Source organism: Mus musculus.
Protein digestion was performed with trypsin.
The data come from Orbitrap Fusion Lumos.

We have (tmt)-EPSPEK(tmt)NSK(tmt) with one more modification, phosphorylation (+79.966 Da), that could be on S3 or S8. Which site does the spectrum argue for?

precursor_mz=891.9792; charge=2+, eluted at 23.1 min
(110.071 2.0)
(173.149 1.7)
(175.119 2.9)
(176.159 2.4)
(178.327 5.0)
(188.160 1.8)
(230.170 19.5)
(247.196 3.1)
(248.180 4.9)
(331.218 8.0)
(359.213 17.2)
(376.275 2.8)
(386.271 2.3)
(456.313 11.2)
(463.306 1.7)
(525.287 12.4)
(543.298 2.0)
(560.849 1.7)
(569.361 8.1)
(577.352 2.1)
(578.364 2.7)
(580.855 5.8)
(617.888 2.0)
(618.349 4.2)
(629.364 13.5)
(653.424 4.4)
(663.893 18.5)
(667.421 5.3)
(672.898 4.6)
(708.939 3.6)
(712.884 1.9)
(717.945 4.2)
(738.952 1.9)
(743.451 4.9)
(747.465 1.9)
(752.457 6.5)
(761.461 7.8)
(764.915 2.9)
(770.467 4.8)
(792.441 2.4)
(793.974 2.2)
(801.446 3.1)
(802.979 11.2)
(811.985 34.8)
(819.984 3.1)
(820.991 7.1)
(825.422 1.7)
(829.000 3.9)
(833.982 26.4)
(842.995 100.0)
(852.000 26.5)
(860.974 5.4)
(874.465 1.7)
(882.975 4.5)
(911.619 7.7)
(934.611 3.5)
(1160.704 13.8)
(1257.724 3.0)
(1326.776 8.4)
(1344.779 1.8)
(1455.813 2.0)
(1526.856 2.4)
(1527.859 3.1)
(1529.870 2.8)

S3 carries the modification: (tmt)-EPS(ph)PEK(tmt)NSK(tmt). The ions y(6)(2+) at 580.855, y(4) at 934.611 and y(6) at 1160.704 fit S3 and not S8.

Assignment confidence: 90%
Explained peaks: 842.995 is precursor-H3PO4(2+), 230.170 is whole tag, 663.893 is y(8)-H3PO4(2+), 359.213 is b(1), 1160.704 is y(6), 525.287 is b(3)-H3PO4, 1326.776 is y(8)-H3PO4, 331.218 is a(1), 580.855 is y(6)(2+), 882.975 is precursor-H2O(2+), 934.611 is y(4), 376.275 is y(1), 577.352 is y(3), 712.884 is y(8)(2+), 463.306 is y(2)